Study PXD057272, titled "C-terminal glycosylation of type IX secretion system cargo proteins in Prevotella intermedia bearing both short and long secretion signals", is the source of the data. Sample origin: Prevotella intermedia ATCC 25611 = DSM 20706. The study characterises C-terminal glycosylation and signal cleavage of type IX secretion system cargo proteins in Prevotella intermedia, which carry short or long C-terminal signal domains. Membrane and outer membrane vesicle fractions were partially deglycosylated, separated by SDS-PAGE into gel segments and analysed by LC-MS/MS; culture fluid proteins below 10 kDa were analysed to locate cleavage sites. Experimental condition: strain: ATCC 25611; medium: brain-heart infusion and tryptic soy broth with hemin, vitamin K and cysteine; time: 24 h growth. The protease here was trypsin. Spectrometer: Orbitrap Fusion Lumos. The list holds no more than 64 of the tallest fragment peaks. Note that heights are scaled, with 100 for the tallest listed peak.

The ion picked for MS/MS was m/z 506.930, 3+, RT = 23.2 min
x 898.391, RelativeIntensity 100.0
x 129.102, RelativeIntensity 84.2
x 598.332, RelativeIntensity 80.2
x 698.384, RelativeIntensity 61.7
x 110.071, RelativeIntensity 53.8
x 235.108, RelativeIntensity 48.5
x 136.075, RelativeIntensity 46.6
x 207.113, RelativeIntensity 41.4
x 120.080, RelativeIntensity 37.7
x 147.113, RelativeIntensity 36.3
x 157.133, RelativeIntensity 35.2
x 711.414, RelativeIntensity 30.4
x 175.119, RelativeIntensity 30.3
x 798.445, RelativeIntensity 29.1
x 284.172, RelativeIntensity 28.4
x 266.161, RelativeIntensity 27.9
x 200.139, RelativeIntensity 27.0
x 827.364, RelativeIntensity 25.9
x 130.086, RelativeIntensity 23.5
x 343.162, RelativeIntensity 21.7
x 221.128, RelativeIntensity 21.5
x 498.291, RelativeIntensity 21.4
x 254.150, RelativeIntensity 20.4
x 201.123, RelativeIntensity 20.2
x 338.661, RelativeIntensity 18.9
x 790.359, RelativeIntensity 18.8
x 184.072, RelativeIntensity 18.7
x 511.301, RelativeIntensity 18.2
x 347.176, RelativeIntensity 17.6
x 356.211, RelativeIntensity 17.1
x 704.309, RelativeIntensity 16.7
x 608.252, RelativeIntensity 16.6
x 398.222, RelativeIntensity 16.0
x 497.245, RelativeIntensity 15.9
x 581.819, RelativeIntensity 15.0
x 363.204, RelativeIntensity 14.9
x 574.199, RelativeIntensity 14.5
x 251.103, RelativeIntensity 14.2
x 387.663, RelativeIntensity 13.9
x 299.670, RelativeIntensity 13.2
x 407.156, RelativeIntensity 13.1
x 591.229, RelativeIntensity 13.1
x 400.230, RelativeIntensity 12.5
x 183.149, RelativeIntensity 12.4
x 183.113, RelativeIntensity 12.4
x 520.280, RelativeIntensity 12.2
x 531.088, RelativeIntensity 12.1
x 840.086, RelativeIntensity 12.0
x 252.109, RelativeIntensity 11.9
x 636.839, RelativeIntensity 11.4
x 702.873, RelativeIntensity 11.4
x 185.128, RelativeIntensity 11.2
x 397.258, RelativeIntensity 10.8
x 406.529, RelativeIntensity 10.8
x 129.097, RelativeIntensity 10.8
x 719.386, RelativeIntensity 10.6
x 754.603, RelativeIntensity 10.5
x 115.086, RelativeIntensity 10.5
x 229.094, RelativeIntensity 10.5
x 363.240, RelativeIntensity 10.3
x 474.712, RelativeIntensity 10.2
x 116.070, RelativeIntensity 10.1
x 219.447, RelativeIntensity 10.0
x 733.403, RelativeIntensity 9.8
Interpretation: NNQHNLSLSNLHK
Assignment confidence: firm, 99%
Residues whose order the peaks leave open: H4-N5
What each peak is: Imm-H at 110.07, y1-H2O at 129.10, y1-NH3 at 130.09, y1 at 147.11, b2 at 229.09, y2-H2O at 266.16, y2 at 284.17, y5^2 at 299.67, y6^2 at 356.21, y3 at 397.26, y4 at 511.30, y10^2 at 581.82, b5-NH3 at 591.23, y5 at 598.33, b5 at 608.25, y11-H2O^2 at 636.84, y12^2 at 702.87, b6-NH3 at 704.31, y6 at 711.41, b7-H2O at 790.36, y7 at 798.45